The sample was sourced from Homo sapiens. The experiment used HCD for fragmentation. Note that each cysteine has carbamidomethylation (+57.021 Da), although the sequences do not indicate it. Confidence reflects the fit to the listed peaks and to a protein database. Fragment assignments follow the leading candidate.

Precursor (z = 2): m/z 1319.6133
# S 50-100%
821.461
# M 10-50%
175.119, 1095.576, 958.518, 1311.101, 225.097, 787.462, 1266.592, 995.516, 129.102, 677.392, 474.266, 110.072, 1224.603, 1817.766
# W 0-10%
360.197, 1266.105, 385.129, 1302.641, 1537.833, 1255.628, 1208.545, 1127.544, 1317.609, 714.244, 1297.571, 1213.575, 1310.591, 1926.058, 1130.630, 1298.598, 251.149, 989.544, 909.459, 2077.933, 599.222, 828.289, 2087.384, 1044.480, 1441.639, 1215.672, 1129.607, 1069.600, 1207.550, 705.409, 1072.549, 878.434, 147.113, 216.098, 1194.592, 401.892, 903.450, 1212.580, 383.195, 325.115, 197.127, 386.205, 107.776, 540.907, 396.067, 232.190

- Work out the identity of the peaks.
  175.119 y1 +R | 474.266 y4 +GLE | 821.461 y7 +PHL | 958.518 y8 +H | 1095.576 y9 +H | 1224.603 y10 +E | 1537.833 y13 +TLV | 1127.544 y19(2+) | 1207.550 y20(2+) +C | 225.097 b2 +SH | 385.129 b3 +C | 599.222 b5 +VD | 714.244 b6 +D | 828.289 b7 +N | 1817.766 b15 | 1310.591 precursor-H2O(2+) | 1311.101 precursor-NH3(2+) | 251.149 internal HL | 110.072 imm. H

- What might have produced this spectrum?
  1. SHCVDDNSWTLVEHHPHLGLER (prob. 99%)

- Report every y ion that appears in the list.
  y1, y4, y7, y8, y9, y10, y13, y19 and y20.

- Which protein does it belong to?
  Growth factor receptor-bound protein 10 (GRB10, Q13322), residues 201 to 222.

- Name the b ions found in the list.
  b2, b3, b5, b6, b7 and b15.